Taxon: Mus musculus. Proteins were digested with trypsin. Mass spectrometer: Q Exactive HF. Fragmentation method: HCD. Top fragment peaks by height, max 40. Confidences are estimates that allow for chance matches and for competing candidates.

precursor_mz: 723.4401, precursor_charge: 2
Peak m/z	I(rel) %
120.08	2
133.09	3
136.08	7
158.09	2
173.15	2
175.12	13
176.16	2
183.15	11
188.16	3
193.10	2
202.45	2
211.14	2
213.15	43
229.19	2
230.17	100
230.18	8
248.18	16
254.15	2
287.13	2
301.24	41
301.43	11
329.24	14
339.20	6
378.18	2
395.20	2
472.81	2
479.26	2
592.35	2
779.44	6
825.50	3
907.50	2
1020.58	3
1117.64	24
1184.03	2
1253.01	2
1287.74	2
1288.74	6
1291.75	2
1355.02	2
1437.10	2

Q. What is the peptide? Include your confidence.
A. [TMT6plex]-VPLQGTLLGYR
Match probability: 99%

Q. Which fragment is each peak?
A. 136.08 = imm. Y, 158.09 = y1-NH3, 175.12 = y1, 230.17 = tag ion, 287.13 = int QGT, 301.24 = a1, 329.24 = b1, 339.20 = int PLQ, 378.18 = y3-NH3, 395.20 = y3, 779.44 = y7, 825.50 = b6, 907.50 = y8, 1020.58 = y9, 1117.64 = y10

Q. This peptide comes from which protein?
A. Tyrosine-protein kinase receptor UFO (Axl, Q00993), residues 352 to 362.

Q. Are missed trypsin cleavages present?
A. No, none.

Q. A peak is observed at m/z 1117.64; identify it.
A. It is y10 at m/z 1117.64: the last 10 residues (PLQGTLLGYR), charge 1+.